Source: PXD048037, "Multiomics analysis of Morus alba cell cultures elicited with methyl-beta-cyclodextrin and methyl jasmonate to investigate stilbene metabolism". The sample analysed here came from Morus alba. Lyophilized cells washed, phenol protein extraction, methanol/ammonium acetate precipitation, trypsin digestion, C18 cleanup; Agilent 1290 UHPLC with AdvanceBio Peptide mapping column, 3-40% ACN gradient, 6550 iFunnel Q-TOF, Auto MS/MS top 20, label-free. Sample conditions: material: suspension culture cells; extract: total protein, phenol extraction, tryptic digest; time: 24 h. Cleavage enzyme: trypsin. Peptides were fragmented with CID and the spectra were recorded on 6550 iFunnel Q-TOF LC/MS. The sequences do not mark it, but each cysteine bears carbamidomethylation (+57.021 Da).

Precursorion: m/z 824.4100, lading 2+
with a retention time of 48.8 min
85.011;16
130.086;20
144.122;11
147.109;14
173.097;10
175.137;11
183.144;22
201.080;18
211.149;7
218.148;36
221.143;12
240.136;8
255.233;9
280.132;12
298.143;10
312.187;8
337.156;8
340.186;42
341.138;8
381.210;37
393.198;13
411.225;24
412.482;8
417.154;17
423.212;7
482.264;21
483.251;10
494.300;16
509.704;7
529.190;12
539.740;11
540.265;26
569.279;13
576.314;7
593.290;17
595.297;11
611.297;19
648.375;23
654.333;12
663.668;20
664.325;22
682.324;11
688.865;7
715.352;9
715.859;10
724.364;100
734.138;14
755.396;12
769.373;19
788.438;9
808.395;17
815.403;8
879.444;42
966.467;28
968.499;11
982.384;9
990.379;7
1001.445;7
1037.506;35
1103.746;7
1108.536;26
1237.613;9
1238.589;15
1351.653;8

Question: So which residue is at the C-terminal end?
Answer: Lysine [K].

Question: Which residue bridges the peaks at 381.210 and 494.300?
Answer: Peak-to-peak difference 113.090; matches leucine or isoleucine (L/I), residue mass 113.084.

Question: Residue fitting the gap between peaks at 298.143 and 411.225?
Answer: For a gap of 113.082, the match is leucine or isoleucine (L/I), with residue mass 113.084.

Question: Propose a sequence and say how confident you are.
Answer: EAPLEAASACPGIYAK [high]

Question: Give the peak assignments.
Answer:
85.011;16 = unassigned
130.086;20 = y1-NH3
144.122;11 = unassigned
147.109;14 = unassigned
173.097;10 = unassigned
175.137;11 = unassigned
183.144;22 = unassigned
201.080;18 = unassigned
211.149;7 = unassigned
218.148;36 = y2
221.143;12 = unassigned
240.136;8 = unassigned
255.233;9 = unassigned
280.132;12 = b3-H2O
298.143;10 = b3
312.187;8 = unassigned
337.156;8 = unassigned
340.186;42 = int(PLE)
341.138;8 = unassigned
381.210;37 = y3
393.198;13 = unassigned
411.225;24 = b4
412.482;8 = unassigned
417.154;17 = unassigned
423.212;7 = unassigned
482.264;21 = unassigned
483.251;10 = unassigned
494.300;16 = y4
509.704;7 = unassigned
529.190;12 = unassigned
539.740;11 = unassigned
540.265;26 = b5
569.279;13 = unassigned
576.314;7 = unassigned
593.290;17 = b6-H2O
595.297;11 = unassigned
611.297;19 = b6
648.375;23 = y6
654.333;12 = unassigned
663.668;20 = unassigned
664.325;22 = b7-H2O
682.324;11 = unassigned
688.865;7 = unassigned
715.352;9 = y14-H2O++
715.859;10 = y14-NH3++
724.364;100 = y14++
734.138;14 = unassigned
755.396;12 = unassigned
769.373;19 = b8
788.438;9 = unassigned
808.395;17 = y7
815.403;8 = p-H2O++
879.444;42 = y8
966.467;28 = y9
968.499;11 = unassigned
982.384;9 = unassigned
990.379;7 = unassigned
1001.445;7 = unassigned
1037.506;35 = y10
1103.746;7 = unassigned
1108.536;26 = y11
1237.613;9 = unassigned
1238.589;15 = unassigned
1351.653;8 = unassigned

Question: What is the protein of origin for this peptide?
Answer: Protein EXORDIUM (L484_012732, W9RWH6, Morus notabilis), residues 255 to 270.